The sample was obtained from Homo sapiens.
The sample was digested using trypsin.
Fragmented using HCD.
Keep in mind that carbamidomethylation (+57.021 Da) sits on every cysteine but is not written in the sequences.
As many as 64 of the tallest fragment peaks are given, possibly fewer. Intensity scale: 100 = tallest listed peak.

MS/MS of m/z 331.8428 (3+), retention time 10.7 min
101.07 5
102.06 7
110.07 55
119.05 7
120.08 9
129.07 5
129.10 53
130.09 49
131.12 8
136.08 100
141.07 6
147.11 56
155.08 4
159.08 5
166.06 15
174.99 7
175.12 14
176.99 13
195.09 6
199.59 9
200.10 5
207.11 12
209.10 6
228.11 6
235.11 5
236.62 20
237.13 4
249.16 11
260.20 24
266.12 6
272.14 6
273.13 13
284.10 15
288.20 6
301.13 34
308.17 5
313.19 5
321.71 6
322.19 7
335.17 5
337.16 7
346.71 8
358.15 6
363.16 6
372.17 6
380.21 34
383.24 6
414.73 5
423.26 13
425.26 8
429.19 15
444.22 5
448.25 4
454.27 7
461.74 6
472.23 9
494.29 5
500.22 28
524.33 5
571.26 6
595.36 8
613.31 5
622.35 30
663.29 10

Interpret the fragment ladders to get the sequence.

Precursor: m/z 331.8428; charge: 3+; neutral mass: 992.507 Da.

y ladder from the C-terminus, baseline water + proton = 19.018:
y1 147.11: +128.09 = K
y2 260.20: +113.09 = L/I
y3 423.26: +163.06 = Y
y4 494.29: +71.03 = A
y? 622.35: +128.06 = a gap that could be Q, or A + G
How far from the last y ion to MH+? 371.16 = an unassigned stretch

b ladder, read from the N-terminal end, beginning with a proton (1.007):
b2 235.11: +234.10 = a gap that could be A + Y, or F + S, or H + P
b3 372.17: +137.06 = H
b4 429.19: +57.02 = G
b5 500.22: +71.03 = A
b6 571.26: +71.04 = A
Mass difference, last b ion to MH+ minus H2O: 404.24 = an unassigned stretch

The steps fix {234.10}HGAAYLK, where a mass stands for residues that they leave open. Any L could be I.

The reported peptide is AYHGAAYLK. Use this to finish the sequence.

234.10 = AY (calculated 234.100)
Peptide mass: 992.508 Da (calculated).

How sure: 99%
What each peak is: 147.11 [y1], 260.20 [y2], 423.26 [y3], 494.29 [y4], 622.35 [y6], 380.21 [y7++], 461.74 [y8++], 235.11 [b2], 372.17 [b3], 429.19 [b4], 500.22 [b5], 571.26 [b6], 129.10 [y1-H2O], 130.09 [y1-NH3], 207.11 [a2], 472.23 [a5], 101.07 [internal GA-CO], 129.07 [internal GA], 195.09 [internal HG], 200.10 [internal GAA], 266.12 [internal HGA], 273.13 [internal YH-CO], 301.13 [internal YH], 337.16 [internal HGAA], 358.15 [internal YHG], 363.16 [internal GAAY], 110.07 [imm H], 136.08 [imm Y]